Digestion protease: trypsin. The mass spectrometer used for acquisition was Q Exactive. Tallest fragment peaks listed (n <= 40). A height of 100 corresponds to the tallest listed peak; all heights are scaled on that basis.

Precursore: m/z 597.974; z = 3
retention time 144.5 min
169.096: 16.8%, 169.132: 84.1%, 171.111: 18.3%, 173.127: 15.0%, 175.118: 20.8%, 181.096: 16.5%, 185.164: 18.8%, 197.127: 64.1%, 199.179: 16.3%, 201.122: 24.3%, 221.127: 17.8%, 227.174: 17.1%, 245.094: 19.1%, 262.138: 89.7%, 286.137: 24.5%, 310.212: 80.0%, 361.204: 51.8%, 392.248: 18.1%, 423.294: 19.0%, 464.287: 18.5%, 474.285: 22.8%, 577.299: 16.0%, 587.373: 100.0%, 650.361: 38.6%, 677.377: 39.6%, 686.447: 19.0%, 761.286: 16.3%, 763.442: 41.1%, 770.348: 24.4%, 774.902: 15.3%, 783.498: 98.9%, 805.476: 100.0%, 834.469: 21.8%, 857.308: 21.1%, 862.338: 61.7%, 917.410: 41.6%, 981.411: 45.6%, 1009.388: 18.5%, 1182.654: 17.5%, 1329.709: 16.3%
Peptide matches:
- M[Oxidation]PAFFETFPVILVDK and a sodium ion in place of a proton (+21.982 Da), position not fixed by the fragments	fairly confident
Fragment ions: 181.096: b2-CH4SO, 245.094: b2, 262.138: y2, 310.212: internal-PVI, 361.204: y3, 392.248: y7^2+, 423.294: internal-PVIL, 474.285: y4, 587.373: y5, 686.447: y6, 761.286: b6, 783.498: y7, 862.338: b7, 981.411: a8, 1009.388: b8, 1182.654: y10, 1329.709: y11